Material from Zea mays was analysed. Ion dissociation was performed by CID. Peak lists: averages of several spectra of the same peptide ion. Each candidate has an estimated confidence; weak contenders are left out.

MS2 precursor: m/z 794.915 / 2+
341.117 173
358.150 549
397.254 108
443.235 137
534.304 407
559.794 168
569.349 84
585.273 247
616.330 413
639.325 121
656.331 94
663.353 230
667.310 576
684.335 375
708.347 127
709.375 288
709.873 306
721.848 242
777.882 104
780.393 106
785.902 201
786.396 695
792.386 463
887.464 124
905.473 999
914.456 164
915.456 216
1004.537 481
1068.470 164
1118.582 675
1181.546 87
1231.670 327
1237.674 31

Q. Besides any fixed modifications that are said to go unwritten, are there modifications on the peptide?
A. Modifications to report: none.

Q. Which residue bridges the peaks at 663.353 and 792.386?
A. Gap: 129.033 | Match: glutamate (E) | Residue mass: 129.043

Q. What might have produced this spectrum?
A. GNWLNVIEEHHLK
Confidence: very high, 99%

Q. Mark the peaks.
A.
  341.117 b3-NH3
  358.150 b3
  397.254 y3
  534.304 y4
  559.794 y9^2
  585.273 b5
  616.330 y10^2
  663.353 y5
  667.310 b6-NH3
  684.335 b6
  709.375 y11^2
  709.873 y11^2 iso1
  721.848 b12^2
  780.393 b7-NH3
  785.902 precursor-H2O^2
  786.396 precursor-NH3^2
  792.386 y6
  887.464 y7-H2O
  905.473 y7
  1004.537 y8
  1118.582 y9
  1231.670 y10

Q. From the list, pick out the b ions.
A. b3, b5, b6 and b12.

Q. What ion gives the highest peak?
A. At m/z 905.473: y7, corresponding to the last 7 residues (IEEHHLK), charge 1+.

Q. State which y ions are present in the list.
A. y3, y4, y5, y6, y7, y8, y9, y10 and y11.

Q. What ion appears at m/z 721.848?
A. At m/z 721.848 the ion is b12^2, which denotes the first 12 residues (GNWLNVIEEHHL), charge 2+.